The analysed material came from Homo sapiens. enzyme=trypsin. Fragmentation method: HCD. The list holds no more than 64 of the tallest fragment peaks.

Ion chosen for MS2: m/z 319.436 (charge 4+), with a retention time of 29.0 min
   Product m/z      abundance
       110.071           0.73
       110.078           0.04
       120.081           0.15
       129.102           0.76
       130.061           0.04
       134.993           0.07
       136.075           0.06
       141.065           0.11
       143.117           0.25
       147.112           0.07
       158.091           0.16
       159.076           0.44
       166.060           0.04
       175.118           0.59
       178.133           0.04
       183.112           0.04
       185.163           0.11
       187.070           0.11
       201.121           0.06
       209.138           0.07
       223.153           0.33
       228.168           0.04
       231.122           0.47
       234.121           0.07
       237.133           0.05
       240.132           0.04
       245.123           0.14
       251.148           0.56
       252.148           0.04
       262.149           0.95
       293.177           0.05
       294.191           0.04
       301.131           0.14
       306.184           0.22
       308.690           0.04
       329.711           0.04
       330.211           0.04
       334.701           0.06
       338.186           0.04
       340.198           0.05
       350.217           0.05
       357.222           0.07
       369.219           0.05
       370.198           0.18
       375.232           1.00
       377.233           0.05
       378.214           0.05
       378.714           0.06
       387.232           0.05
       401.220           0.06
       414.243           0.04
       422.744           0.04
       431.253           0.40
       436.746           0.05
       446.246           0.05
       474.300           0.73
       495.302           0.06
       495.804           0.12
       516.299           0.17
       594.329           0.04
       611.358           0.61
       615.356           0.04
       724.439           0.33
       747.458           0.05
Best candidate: DAVKHLHVLSR 99%
Modifications: none; Chemical formula: C56H95N19O15; Intensity explained: 69%; Backbone bonds with an ion: 9 of 10; Protein match: Ras association domain-containing protein 1 (RASSF1, Q9NS23); Residues: 213-223; Organism: Homo sapiens; Observed mass: 1273.715 Da
Fragment annotation: {"y3": 375.232, "y2": 262.149, "imm. H": 110.071, "y4": 474.300, "y5": 611.358, "y1": 175.118, "internal HL": 251.148, "a2": 159.076, "y7^2": 431.253, "y6": 724.439, "internal HL-28": 223.153, "y5^2": 306.184, "internal KHLH": 516.299, "y1-17": 158.091, "y2-17": 245.123, "b2": 187.070, "y3-18": 357.222, "internal HV-28": 209.138, "y8^2": 495.302, "b7^2": 401.220, "internal LS": 201.121, "internal LHV": 350.217, "internal HV": 237.133, "internal VK": 228.168, "y7-17^2": 422.744, "y5-17": 594.329, "internal LS-18": 183.112}